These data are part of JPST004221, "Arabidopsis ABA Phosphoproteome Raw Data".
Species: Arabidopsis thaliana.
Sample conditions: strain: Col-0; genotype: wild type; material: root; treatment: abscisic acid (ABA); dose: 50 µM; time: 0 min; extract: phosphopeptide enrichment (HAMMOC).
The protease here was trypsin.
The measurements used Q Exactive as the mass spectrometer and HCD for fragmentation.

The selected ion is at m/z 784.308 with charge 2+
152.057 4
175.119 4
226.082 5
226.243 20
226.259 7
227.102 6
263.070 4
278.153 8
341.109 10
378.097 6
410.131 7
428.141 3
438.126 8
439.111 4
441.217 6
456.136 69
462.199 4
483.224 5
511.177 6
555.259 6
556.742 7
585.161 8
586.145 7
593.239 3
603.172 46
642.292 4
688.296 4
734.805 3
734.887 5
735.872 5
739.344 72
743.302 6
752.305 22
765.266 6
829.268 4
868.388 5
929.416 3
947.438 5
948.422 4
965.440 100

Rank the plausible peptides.
1. (-17.03)-QNDDM(+15.99)PEPSNYMK, probability 0.99

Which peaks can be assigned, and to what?
| m/z | ion |
|---|---|
| 226.08 | b2 |
| 227.10 | PE internal |
| 263.07 | DM(+15.99) internal |
| 278.15 | y2 |
| 341.11 | b3 |
| 378.10 | DDM(+15.99) internal |
| 428.14 | a4 |
| 438.13 | b4-H2O |
| 439.11 | b4-NH3 |
| 441.22 | y3 |
| 456.14 | b4 |
| 462.20 | PSNY internal |
| 483.22 | y8^2+ |
| 555.26 | y4 |
| 556.74 | y9^2+ |
| 585.16 | b5-H2O |
| 586.15 | b5-NH3 |
| 593.24 | PSNYM internal |
| 603.17 | b5 |
| 642.29 | y5 |
| 688.30 | PEPSNY internal |
| 739.34 | y6 |
| 752.31 | parent-CH4SO^2+ |
| 765.27 | b7-CH4SO |
| 829.27 | b7 |
| 868.39 | y7 |
| 947.44 | y8-H2O |
| 948.42 | y8-NH3 |
| 965.44 | y8 |

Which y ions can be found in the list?
y2, y3, y4, y5, y6, y7, y8 and y9.

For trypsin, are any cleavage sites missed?
No.

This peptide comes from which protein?
MLP-like protein 328 (MLP328, Q9ZVF3), residues 123 to 135.